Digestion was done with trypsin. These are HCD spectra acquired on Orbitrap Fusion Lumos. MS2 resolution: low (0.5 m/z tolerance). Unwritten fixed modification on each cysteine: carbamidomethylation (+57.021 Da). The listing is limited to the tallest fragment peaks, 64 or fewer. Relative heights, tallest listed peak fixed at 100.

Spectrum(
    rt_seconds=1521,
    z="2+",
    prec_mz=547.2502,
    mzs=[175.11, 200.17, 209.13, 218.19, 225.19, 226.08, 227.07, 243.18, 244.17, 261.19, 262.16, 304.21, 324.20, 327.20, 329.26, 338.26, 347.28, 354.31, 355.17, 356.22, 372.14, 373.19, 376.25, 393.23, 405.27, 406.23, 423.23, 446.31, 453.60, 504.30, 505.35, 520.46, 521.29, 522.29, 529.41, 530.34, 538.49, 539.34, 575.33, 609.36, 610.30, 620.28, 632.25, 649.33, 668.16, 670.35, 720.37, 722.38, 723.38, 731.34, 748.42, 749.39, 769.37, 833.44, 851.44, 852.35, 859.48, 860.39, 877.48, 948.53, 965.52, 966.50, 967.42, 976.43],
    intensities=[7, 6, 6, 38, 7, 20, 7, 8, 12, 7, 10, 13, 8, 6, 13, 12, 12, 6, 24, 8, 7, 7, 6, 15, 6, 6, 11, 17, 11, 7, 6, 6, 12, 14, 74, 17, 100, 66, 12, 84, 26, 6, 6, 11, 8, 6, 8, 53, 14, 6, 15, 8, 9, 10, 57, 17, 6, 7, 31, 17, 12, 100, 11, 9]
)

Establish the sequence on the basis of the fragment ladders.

A precursor at m/z 547.2502 with charge 2+ means a neutral mass of 1092.486 Da.

y-ion ladder, read starting at the C-terminus, from H2O plus a proton (19.018):
y1 175.11: +156.09 = R
y2 262.16: +87.05 = S
y3 393.23: +131.07 = M
y4 522.29: +129.06 = E
y5 609.36: +87.07 = S
y6 722.38: +113.02 = L/I
y7 851.44: +129.06 = E
y8 965.52: +114.08 = N
What is left from the last y ion to MH+: 127.97 = K/Q

Start at 1.007 (a proton) and follow the b series from the N-terminus:
b2 243.18: +242.17 = a mass that would fit E + L/I, or K/Q + N
b3 372.14: +128.96 = E

With a calculated mass of 1092.487 Da, QNEISEMSR is the matched peptide. The masses do not tell L from I or K from Q, so that choice is not read from the ladders.

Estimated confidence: confident, 99%
Peaks accounted for:
175.11	y1
262.16	y2
393.23	y3
522.29	y4
609.36	y5
722.38	y6
851.44	y7
965.52	y8
243.18	b2
372.14	b3
244.17	y2-H2O
376.25	y3-NH3
504.30	y4-H2O
833.44	y7-H2O
225.19	b2-H2O
226.08	b2-NH3
354.31	b3-H2O
355.17	b3-NH3
538.49	prec-H2O^2
356.22	b3-NH3 M+1
610.30	y5 M+1
723.38	y6 M+1
852.35	y7 M+1